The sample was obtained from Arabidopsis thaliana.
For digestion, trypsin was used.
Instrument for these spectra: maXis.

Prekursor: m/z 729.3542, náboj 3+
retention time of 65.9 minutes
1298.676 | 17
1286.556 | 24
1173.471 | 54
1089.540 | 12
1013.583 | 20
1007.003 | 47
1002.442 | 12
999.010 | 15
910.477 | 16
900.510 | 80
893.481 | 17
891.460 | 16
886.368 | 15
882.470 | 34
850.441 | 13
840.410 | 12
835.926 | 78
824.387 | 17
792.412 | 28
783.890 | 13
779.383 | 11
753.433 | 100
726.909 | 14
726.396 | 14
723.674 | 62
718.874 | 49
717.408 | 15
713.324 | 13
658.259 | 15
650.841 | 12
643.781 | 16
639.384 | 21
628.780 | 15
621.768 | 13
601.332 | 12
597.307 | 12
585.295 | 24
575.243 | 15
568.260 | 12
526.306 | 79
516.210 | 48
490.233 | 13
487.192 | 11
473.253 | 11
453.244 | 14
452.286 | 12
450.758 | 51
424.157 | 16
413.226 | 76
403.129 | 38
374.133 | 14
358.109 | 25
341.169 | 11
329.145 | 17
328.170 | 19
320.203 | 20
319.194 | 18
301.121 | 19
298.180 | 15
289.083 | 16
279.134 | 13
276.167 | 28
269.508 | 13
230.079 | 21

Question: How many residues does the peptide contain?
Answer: The peptide has 18 residues.

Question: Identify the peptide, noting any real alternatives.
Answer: (ac)-MDNLSFHDGNIFNLLHTR [confident, 99%]

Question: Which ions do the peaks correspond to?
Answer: internal DN 230.079, y(2) 276.167, b(2) 289.083, y(5)++ 320.203, b(3) 403.129, y(3) 413.226, internal HDGN 424.157, y(7)++ 450.758, internal SFHD 487.192, b(4) 516.210, y(4) 526.306, y(5) 639.384, b(11)++ 643.781, y(12)++ 718.874, parent-NH3+++ 723.674, y(6) 753.433, y(13)-NH3++ 783.890, y(13)++ 792.412, y(14)++ 835.926, y(7) 900.510, y(17)++ 1007.003, y(8) 1013.583, b(10) 1173.471, b(11) 1286.556

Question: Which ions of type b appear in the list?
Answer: b2, b3, b4, b10 and b11.

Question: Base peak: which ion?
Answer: The m/z 753.433 peak is y(6), meaning the last 6 residues (NLLHTR), charge 1+.

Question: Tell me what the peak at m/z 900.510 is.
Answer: The signal at m/z 900.510 is annotated y(7): the last 7 residues (FNLLHTR), charge 1+.

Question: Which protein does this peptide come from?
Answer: Protein ALTERED SEED GERMINATION 2 (ASG2, Q94BQ3), residues 1 to 18; the same sequence is also encoded elsewhere (other genes: 2).